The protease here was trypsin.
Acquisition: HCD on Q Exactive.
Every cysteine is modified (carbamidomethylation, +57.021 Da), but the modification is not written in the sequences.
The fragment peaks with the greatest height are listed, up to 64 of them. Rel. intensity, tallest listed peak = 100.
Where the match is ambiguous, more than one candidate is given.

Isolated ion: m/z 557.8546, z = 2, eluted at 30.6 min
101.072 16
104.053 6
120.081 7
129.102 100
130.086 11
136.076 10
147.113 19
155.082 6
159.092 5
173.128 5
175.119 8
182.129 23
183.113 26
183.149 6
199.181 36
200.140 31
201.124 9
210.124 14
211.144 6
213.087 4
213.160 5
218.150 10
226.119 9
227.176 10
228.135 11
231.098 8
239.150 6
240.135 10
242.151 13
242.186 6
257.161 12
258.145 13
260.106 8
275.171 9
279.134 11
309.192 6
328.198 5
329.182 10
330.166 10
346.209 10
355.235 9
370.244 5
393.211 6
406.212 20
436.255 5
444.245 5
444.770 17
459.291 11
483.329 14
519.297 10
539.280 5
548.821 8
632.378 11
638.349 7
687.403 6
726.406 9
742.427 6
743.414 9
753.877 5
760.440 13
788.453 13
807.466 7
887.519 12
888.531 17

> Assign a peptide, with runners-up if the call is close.
LLKQLIMQK
Posterior probability: 99%

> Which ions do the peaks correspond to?
101.072,immonium Q
104.053,immonium M
129.102,y1-H2O
130.086,y1-NH3
147.113,y1
199.181,a2
227.176,b2
257.161,y2-H2O
258.145,y2-NH3
275.171,y2
355.235,internal-QLI
370.244,internal-LKQ
406.212,y3
436.255,y7-NH3 2+
444.770,y7 2+
483.329,b4
519.297,y4
632.378,y5
743.414,y6-NH3
760.440,y6
888.531,y7